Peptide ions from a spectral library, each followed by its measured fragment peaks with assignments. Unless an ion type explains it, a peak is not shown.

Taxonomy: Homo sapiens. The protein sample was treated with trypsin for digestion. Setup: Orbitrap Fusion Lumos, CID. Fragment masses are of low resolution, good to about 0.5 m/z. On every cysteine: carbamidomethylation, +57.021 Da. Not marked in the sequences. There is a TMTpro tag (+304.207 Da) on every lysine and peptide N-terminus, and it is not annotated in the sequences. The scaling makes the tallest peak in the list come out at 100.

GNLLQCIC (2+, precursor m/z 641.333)
[
#1 274.2 / 3 y2-H2O
#2 292.1 / 10 y2
#3 452.2 / 33 y3
#4 562.3 / 3 y4-H2O
#5 580.3 / 30 y4
#6 581.3 / 6 y4 isotope
#7 589.5 / 7 b3
#8 632.4 / 11 parent-H2O 2+
#9 693.4 / 6 y5
#10 702.5 / 28 b4
#11 703.5 / 9 b4 isotope
#12 806.4 / 3 y6
#13 830.6 / 43 b5
#14 831.5 / 9 b5 isotope
#15 990.7 / 38 b6
#16 991.6 / 8 b6 isotope
#17 1086.7 / 4 b7-NH3
#18 1103.7 / 100 b7
#19 1104.6 / 21 b7 isotope
]
ID confidence: secure, 99%